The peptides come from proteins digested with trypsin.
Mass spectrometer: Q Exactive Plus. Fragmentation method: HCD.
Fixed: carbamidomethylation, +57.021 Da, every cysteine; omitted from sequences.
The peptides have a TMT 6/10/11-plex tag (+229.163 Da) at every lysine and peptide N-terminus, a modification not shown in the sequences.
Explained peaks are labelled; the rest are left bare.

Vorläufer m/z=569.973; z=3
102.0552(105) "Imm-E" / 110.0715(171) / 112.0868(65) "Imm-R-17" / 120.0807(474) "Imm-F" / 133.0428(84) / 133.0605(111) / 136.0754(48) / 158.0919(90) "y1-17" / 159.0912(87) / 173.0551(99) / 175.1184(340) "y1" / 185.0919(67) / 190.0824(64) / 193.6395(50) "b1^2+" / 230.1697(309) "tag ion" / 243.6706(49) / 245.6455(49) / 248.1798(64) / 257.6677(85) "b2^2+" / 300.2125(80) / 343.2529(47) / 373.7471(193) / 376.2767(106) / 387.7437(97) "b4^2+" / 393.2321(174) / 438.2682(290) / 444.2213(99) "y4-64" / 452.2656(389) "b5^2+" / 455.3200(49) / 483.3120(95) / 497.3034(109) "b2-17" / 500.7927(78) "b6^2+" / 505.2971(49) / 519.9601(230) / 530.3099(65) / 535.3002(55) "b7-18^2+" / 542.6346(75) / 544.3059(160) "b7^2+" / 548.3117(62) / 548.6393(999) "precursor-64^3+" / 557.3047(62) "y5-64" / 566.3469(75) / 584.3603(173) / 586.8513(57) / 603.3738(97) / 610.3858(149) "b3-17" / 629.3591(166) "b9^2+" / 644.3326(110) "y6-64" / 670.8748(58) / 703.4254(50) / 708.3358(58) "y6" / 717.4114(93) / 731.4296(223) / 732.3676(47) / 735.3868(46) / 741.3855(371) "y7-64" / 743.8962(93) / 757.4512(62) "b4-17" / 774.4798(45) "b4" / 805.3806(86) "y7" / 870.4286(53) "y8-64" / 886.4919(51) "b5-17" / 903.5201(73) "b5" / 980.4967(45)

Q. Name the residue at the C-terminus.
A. Residue: arginine (R).

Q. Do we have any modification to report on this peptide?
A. Yes, this peptide carries oxidation on M10.

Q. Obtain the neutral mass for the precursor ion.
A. Applying (m/z − 1.00728) × 3 yields 1706.897 Da.

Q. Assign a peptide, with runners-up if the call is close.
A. RQIFEPSLGM[Oxidation]ER (near certain)

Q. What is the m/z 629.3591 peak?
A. m/z 629.3591 is assigned as b9^2+, that is, the first 9 residues (RQIFEPSLG), charge 2+.

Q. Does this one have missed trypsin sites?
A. The enzyme failed to cut after R1, giving a count of 1.

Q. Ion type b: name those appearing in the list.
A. b1, b2, b4, b5, b6, b7 and b9.